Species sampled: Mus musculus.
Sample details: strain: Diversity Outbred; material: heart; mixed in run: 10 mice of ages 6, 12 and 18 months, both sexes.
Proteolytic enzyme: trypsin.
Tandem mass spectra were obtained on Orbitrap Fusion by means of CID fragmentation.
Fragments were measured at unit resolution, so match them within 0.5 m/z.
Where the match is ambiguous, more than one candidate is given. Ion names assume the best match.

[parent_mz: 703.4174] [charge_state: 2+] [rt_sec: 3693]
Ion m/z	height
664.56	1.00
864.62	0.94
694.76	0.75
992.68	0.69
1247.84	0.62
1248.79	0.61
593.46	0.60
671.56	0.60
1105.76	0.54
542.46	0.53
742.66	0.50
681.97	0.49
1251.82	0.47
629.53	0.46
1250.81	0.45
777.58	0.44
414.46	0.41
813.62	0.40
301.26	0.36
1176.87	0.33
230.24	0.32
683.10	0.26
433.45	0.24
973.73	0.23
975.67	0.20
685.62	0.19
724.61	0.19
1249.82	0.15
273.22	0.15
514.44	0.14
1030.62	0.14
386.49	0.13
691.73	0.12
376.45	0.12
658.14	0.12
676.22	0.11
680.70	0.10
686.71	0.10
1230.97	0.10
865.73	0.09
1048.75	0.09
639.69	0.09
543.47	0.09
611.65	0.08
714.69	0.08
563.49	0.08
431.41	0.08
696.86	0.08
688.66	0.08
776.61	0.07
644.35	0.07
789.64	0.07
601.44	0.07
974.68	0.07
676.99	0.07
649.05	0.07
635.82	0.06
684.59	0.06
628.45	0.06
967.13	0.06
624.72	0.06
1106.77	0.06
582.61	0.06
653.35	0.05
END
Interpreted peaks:
- 376.45: y1
- 433.45: y2
- 593.46: y3
- 664.56: y4
- 777.58: y5
- 864.62: y6
- 992.68: y7
- 1105.76: y8
- 301.26: b1
- 414.46: b2
- 542.46: b3
- 629.53: b4
- 742.66: b5
- 813.62: b6
- 973.73: b7
- 1030.62: b8
- 975.67: y7-NH3
- 724.61: b5-H2O
- 273.22: a1
- 386.49: a2
- 514.44: a3
- 601.44: a4
- 694.76: prec-H2O^2+
- 543.47: b3 M+1
- 865.73: y6 M+1
- 1106.77: y8 M+1
Best hit: [TMT6plex]-ALQSLAC[Carbamidomethyl]GK[TMT6plex]
Est. probability: 99%
Monoisotopic mass: 1404.8165 Da; Error: +2.7 ppm; Backbone bonds with an ion: 8 of 8; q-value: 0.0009; Residues the ladder does not order: none